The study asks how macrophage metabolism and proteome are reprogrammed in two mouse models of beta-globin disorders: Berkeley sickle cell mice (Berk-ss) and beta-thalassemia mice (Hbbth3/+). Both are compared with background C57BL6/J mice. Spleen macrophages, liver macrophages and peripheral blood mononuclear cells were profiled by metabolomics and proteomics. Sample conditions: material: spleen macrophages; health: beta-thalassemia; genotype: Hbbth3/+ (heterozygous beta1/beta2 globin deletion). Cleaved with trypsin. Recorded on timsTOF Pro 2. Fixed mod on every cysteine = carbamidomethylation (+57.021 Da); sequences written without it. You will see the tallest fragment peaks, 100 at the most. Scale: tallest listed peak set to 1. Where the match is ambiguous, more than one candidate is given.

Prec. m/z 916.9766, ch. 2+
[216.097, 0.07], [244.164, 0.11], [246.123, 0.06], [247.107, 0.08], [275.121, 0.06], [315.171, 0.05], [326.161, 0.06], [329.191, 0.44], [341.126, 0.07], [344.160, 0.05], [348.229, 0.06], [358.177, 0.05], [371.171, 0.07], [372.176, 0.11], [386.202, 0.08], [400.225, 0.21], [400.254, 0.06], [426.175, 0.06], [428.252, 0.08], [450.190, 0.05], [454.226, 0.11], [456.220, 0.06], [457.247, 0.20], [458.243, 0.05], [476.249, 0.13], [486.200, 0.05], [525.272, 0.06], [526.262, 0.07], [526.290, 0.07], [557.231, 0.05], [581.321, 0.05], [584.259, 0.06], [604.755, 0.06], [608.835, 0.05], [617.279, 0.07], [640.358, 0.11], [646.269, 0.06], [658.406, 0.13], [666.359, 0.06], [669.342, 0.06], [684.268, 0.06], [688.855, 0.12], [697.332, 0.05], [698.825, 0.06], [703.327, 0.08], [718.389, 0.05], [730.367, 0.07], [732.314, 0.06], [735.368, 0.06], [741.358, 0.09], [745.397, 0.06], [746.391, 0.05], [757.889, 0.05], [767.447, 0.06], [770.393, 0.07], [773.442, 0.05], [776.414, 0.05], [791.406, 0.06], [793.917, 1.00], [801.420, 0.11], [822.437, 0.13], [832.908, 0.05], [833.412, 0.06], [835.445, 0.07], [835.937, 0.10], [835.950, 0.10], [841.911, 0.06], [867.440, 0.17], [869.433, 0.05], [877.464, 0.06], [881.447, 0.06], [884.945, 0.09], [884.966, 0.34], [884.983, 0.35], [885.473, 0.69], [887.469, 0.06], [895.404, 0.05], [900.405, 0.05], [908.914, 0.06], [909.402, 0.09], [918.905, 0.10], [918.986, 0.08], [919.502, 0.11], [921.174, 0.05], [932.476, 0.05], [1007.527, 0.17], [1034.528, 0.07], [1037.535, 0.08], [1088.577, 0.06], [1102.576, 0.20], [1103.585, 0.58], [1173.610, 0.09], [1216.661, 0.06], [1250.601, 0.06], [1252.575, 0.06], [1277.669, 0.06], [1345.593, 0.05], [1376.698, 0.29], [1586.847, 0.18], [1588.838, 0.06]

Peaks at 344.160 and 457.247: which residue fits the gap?
The distance between the peaks is 113.087, which fits the residue mass of leucine or isoleucine (L/I), 113.084.

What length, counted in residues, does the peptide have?
16 residues in total.

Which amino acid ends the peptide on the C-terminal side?
Arginine, i.e. R.

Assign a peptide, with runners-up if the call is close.
- VM[Oxidation]PICLPSKDYIAPGR	99%

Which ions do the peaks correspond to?
y3 +PGR 329.19 | y4 +A 400.23 | y7 +DYI 791.41 | y8 +K 919.50 | y10 +PS 1103.59 | y11 +L 1216.66 | y11++ 608.84 | y12 +C 1376.70 | y12++ 688.86 | y13++ +I 745.40 | y14 +P 1586.85 | y14++ 793.92 | y15++ +M[Oxidation] 867.44 | b2 +VM[Oxidation] 247.11 | b3 +P 344.16 | b4 +I 457.25 | b5 +C 617.28 | b6 +L 730.37 | b14++ 801.42 | y15-CH4SO++ 835.45 | int M[Oxidation]PI 358.18 | y15-CH4SO++ isotope 835.95